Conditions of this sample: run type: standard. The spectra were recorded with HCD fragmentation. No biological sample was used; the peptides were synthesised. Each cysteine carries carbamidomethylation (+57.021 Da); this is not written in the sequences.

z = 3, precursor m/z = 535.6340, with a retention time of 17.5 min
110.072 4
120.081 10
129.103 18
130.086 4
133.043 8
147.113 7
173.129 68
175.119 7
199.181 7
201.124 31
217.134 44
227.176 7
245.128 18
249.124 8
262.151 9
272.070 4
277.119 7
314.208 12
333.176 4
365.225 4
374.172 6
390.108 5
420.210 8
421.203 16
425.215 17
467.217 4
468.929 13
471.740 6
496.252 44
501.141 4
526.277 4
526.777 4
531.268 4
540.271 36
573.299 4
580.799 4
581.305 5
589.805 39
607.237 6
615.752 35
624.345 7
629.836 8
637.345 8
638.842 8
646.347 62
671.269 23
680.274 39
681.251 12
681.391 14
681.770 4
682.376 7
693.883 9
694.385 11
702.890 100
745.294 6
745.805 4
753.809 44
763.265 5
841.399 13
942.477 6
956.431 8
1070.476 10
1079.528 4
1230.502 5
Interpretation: SLLLVHQRTHSGEK (confidence 99%)
Modifications: none | Mass error: +0.5 ppm | Observed mass: 1603.880 Da | Residues whose order the peaks leave open: S1-L2, Q7-H10, G12-E13
Annotated peaks: H immonium (110.072); y1-H2O (129.103); y1-NH3 (130.086); y1 (147.113); a2 (173.129); int LL-CO (199.181); b2 (201.124); int LL (227.176); b3 (314.208); y3 (333.176); y4 (420.210); y12 3+ (468.929); y8 2+ (471.740); y9-H2O 2+ (531.268); y9 2+ (540.271); y10-H2O 2+ (580.799); y10-H2O 2+ 13C (581.305); y10 2+ (589.805); y11-H2O 2+ (637.345); y11 2+ (646.347); y12-H2O 2+ (693.883); y12-H2O 2+ 13C (694.385); y12 2+ (702.890); y8 (942.477); y9 (1079.528)